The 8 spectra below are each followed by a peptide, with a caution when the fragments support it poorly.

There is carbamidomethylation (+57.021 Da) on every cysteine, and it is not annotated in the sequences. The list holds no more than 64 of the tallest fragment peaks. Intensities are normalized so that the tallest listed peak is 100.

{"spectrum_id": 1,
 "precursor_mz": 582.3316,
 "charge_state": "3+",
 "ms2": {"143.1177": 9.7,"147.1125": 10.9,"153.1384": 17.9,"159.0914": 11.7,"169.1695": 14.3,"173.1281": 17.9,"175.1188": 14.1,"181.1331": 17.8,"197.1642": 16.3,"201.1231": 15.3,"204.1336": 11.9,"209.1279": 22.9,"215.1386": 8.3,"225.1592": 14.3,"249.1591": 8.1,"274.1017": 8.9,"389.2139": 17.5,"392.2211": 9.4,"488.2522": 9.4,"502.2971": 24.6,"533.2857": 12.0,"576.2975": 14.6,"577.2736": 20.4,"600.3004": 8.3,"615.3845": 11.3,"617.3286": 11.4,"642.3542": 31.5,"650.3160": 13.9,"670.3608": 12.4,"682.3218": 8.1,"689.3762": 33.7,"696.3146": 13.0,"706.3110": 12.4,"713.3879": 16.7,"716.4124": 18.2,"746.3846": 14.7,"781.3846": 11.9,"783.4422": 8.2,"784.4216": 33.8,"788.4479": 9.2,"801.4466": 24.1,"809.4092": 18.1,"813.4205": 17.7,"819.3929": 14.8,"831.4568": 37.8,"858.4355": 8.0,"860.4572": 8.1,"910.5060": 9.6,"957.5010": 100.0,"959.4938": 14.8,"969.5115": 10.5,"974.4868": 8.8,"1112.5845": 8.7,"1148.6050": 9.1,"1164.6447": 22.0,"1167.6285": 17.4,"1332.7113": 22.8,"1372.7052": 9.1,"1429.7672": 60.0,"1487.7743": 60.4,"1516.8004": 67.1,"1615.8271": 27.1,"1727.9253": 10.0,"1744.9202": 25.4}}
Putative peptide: QTGK[Methyl]TSIAIDTIINQK
Assignment confidence: 35%
Alternatives: something else (65%)
Peak identities:
| m/z | ion |
|---|---|
| 147.1125 | y1 |
| 389.2139 | y3 |
| 502.2971 | y4 |
| 615.3845 | y5 |
| 831.4568 | y7 |
| 617.3286 | b6 |
| 801.4466 | b8 |
| 600.3004 | b6-NH3 |
| 713.3879 | b7-NH3 |
| 783.4422 | b8-H2O |
| 784.4216 | b8-NH3 |
| 392.2211 | b8-H2O^2 |
| 1112.5845 | b11-H2O |

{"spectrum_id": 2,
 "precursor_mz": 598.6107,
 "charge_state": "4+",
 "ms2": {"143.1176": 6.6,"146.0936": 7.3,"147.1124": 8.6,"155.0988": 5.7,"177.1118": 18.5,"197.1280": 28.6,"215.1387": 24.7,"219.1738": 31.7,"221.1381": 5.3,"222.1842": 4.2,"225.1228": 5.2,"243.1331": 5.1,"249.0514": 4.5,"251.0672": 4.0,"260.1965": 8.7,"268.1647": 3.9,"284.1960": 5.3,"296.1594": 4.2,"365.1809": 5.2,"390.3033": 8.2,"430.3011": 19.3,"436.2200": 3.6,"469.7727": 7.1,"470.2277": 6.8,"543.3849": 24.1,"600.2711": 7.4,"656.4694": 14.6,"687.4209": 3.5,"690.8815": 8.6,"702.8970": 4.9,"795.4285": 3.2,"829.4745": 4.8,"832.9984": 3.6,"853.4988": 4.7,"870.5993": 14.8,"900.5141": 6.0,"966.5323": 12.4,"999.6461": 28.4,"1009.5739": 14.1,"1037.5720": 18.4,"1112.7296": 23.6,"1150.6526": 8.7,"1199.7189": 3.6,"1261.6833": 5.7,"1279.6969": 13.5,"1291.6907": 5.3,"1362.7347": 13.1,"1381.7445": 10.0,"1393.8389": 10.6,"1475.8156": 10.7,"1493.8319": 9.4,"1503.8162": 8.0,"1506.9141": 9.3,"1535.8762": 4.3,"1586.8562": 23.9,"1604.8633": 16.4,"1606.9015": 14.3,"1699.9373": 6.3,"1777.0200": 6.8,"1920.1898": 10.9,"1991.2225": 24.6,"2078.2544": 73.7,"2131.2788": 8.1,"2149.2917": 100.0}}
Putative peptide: ELASALK[Methyl]SALSGHLE[Methyl]TVILGLLK
Assignment confidence: 85%
Alternatives: something else (15%)
Peak identities:
| m/z | ion |
|---|---|
| 147.1124 | y1 |
| 260.1965 | y2 |
| 430.3011 | y4 |
| 543.3849 | y5 |
| 656.4694 | y6 |
| 999.6461 | y9 |
| 1112.7296 | y10 |
| 1393.8389 | y13 |
| 1506.9141 | y14 |
| 832.9984 | y16^2 |
| 1920.1898 | y18 |
| 1991.2225 | y19 |
| 2078.2544 | y20 |
| 2149.2917 | y21 |
| 243.1331 | b2 |
| 1279.6969 | b13 |
| 2131.2788 | y21-H2O |
| 225.1228 | b2-H2O |
| 296.1594 | b3-H2O |
| 1261.6833 | b13-H2O |
| 215.1387 | a2 |
| 284.1960 | ILG internal |

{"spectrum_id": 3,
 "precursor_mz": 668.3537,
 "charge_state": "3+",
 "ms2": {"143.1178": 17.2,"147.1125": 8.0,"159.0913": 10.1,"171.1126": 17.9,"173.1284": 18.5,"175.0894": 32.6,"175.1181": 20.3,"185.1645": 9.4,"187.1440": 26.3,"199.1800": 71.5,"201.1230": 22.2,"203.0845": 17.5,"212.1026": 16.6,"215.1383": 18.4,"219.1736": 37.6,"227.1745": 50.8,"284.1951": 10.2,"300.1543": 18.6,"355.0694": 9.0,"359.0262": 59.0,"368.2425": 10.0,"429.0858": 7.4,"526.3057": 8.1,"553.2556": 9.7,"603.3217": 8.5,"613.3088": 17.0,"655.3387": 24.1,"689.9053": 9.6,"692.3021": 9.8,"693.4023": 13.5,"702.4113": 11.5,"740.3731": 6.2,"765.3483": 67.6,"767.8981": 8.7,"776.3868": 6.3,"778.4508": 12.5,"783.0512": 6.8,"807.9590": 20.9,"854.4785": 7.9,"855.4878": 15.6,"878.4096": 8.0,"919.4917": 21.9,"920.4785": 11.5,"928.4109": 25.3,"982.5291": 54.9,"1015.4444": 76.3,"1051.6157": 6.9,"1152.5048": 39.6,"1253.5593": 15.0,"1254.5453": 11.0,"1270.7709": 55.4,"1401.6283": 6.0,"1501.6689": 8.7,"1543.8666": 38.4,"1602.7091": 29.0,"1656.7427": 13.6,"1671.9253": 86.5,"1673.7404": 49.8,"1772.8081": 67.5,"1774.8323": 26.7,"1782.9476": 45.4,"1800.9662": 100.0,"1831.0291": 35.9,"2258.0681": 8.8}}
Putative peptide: AMEGAGTDEK[Methyl]ALIEILATR
Assignment confidence: 30%
Alternatives: AMEGAGTDE[Methyl]KALIEILATR (5%); something else (65%)
Peak identities under the best match:
| m/z | ion |
|---|---|
| 175.1181 | y1 |
| 702.4113 | y6 |
| 1270.7709 | y11 |
| 693.4023 | y12^2 |
| 1543.8666 | y14 |
| 807.9590 | y15^2 |
| 1671.9253 | y16 |
| 1800.9662 | y17 |
| 203.0845 | b2 |
| 1782.9476 | y17-H2O |
| 175.0894 | a2 |

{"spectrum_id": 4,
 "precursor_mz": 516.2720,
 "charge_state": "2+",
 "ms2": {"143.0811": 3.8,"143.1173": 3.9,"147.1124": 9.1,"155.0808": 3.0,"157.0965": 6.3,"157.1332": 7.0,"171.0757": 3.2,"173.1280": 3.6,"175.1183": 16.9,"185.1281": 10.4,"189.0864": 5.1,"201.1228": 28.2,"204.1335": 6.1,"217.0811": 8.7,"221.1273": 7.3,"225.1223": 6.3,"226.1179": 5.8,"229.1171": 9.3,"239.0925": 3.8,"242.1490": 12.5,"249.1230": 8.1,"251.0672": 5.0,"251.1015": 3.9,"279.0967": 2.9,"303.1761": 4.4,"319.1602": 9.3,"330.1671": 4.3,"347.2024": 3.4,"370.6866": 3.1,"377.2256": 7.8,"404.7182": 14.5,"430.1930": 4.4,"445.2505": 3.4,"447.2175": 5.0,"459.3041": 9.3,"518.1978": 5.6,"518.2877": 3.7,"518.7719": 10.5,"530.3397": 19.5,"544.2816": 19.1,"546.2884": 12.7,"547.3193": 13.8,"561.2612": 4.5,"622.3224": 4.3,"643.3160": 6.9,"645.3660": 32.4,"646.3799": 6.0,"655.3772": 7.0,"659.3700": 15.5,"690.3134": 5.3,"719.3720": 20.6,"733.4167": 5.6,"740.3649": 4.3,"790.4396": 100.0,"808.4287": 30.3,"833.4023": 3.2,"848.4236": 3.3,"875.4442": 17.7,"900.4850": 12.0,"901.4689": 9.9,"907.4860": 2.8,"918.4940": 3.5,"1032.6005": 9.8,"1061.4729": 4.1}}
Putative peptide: GVSEIVQN[Deamidated]GK
Assignment confidence: 90%
Peak identities:
| m/z | ion |
|---|---|
| 147.1124 | y1 |
| 204.1335 | y2 |
| 319.1602 | y3 |
| 447.2175 | y4 |
| 546.2884 | y5 |
| 659.3700 | y6 |
| 875.4442 | y8 |
| 157.0965 | b2 |
| 430.1930 | y4-NH3 |
| 226.1179 | b3-H2O |

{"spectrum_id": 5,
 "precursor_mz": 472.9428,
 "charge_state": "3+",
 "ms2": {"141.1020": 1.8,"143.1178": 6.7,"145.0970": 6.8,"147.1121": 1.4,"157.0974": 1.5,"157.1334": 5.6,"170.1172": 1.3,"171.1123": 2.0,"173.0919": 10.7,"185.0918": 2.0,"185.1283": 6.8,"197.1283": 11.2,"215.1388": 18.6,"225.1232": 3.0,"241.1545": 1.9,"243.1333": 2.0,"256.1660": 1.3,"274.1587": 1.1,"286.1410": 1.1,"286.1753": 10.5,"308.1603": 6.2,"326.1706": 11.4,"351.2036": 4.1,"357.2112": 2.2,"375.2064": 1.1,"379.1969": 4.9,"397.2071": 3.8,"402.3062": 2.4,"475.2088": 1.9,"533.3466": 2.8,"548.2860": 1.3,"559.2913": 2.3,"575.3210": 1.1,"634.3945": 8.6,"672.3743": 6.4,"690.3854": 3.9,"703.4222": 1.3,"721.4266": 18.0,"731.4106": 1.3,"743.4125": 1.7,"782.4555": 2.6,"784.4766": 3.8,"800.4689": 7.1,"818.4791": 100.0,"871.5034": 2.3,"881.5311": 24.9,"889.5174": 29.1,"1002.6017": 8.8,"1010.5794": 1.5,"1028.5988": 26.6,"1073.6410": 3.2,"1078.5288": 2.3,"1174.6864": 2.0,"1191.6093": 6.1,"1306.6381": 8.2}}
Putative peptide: EITALAPSTMK[Methyl]IK
Assignment confidence: 80%
Alternatives: EITALAPSTMKIK[Methyl] (10%)
Peak identities under the best match:
| m/z | ion |
|---|---|
| 147.1121 | y1 |
| 402.3062 | y3 |
| 533.3466 | y4 |
| 634.3945 | y5 |
| 721.4266 | y6 |
| 818.4791 | y7 |
| 889.5174 | y8 |
| 1002.6017 | y9 |
| 1073.6410 | y10 |
| 1174.6864 | y11 |
| 243.1333 | b2 |
| 703.4222 | y6-H2O |
| 800.4689 | y7-H2O |
| 871.5034 | y8-H2O |
| 225.1232 | b2-H2O |
| 326.1706 | b3-H2O |
| 397.2071 | b4-H2O |
| 215.1388 | a2 |
| 145.0970 | TA-CO internal |
| 157.0974 | PS-CO internal |
| 157.1334 | AL-CO internal |
| 173.0919 | TA internal |
| 185.0918 | PS internal |
| 185.1283 | AL internal |
| 256.1660 | ALA internal |
| 274.1587 | MK[Methyl] internal |
| 286.1410 | PST internal |
| 286.1753 | ITA internal |
| 357.2112 | TALA internal |
| 375.2064 | TMK[Methyl] internal |
| 559.2913 | PSTMK[Methyl] internal |
| 672.3743 | PSTMK[Methyl]I internal |

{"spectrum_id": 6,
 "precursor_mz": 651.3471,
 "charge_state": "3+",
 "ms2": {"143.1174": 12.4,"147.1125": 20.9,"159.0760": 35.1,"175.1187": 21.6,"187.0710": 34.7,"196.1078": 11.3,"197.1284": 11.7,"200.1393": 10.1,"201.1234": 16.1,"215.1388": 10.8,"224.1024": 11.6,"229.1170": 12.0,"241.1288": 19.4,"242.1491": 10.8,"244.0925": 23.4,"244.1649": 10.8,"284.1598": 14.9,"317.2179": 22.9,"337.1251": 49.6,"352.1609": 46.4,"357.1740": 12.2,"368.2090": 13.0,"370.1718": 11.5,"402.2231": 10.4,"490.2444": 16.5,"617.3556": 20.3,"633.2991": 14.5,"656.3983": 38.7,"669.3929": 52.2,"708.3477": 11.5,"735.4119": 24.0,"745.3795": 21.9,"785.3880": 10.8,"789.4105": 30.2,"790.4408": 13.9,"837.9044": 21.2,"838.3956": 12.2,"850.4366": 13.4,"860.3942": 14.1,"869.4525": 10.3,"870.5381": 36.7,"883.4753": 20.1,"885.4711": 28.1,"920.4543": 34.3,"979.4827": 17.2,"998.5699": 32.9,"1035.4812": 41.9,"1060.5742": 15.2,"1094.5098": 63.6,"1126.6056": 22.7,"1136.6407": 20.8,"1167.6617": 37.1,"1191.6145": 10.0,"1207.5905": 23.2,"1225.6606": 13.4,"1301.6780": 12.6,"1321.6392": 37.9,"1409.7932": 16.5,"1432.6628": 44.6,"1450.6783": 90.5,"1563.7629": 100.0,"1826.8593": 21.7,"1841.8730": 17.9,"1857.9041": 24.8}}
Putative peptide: DAGEGLLAVQITDPEGK[Methyl]PK
Assignment confidence: 70%
Alternatives: DAGEGLLAVQITDPE[Methyl]GKPK (20%); something else (10%)
Peak identities under the best match:
| m/z | ion |
|---|---|
| 147.1125 | y1 |
| 244.1649 | y2 |
| 669.3929 | y6 |
| 885.4711 | y8 |
| 1126.6056 | y10 |
| 1225.6606 | y11 |
| 1409.7932 | y13 |
| 883.4753 | y17^2 |
| 187.0710 | b2 |
| 244.0925 | b3 |
| 159.0760 | a2 |
| 357.1740 | GEGL internal |

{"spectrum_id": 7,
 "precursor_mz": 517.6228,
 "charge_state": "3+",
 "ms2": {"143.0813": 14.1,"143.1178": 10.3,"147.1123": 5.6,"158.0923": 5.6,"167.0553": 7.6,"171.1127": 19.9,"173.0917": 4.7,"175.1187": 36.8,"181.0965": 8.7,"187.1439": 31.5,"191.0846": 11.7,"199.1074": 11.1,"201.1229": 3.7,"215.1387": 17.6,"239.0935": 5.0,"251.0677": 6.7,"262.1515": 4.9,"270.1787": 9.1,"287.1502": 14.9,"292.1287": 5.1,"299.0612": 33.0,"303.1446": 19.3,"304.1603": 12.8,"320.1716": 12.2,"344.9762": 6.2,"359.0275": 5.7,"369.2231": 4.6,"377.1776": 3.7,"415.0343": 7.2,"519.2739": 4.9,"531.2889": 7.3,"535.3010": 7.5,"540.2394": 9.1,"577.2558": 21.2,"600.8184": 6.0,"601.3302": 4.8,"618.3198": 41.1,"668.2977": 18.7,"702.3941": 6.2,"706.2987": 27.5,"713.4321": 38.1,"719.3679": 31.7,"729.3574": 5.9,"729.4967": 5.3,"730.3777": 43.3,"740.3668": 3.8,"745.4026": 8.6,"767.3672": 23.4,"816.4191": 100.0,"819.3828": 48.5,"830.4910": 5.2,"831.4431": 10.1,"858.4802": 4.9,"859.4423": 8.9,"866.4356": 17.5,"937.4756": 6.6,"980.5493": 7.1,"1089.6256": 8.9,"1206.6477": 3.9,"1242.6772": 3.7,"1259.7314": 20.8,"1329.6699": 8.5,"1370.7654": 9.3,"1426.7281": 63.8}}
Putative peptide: no confident match

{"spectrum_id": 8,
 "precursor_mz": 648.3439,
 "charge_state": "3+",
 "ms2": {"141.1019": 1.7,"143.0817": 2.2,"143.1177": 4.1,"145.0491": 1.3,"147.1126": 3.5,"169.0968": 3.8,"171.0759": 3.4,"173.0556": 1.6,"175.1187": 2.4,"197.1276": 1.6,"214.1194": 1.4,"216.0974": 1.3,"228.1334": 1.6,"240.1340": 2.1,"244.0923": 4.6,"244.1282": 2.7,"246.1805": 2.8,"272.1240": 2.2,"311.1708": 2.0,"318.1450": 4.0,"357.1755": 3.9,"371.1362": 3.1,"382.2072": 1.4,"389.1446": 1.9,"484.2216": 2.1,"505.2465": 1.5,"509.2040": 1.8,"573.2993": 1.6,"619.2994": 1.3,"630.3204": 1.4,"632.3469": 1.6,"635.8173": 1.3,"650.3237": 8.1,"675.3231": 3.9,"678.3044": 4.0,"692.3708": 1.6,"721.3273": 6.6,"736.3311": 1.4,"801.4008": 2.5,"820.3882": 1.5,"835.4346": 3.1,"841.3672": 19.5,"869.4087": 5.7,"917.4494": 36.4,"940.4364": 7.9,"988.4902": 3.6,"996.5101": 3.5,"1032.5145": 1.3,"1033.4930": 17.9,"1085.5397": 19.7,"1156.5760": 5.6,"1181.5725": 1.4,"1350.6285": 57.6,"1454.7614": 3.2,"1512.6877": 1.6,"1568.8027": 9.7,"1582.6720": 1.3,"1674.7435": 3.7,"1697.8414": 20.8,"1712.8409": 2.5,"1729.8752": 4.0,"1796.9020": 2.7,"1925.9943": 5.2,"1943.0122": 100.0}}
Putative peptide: AK[Methyl]QTLENERGELANEVK
Assignment confidence: 40%
Alternatives: something else (60%)
Peak identities:
| m/z | ion |
|---|---|
| 147.1126 | y1 |
| 246.1805 | y2 |
| 801.4008 | y14^2 |
| 1729.8752 | y15 |
| 635.8173 | b11^2 |
| 692.3708 | b12^2 |
| 1454.7614 | b13 |
| 1568.8027 | b14 |
| 1697.8414 | b15 |
| 1796.9020 | b16 |
| 1712.8409 | y15-NH3 |
| 197.1276 | b2-NH3 |
| 1943.0122 | parent |

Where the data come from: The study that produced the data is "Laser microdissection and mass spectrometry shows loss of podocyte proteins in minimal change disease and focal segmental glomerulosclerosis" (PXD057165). Taxon: Homo sapiens. Observational proteomic study comparing podocyte proteins in laser-microdissected glomeruli from kidney biopsies of adults with minimal change disease and primary focal segmental glomerulosclerosis against membranous nephropathy (proteinuric control) and time-zero kidney transplant biopsies (nonproteinuric control). Each case was processed and analysed separately by label-free LC-MS/MS. The sample: material: kidney glomeruli (laser-microdissected, FFPE biopsy); clinical group: membranous nephropathy. Cleaved with trypsin. Data acquired on Q Exactive.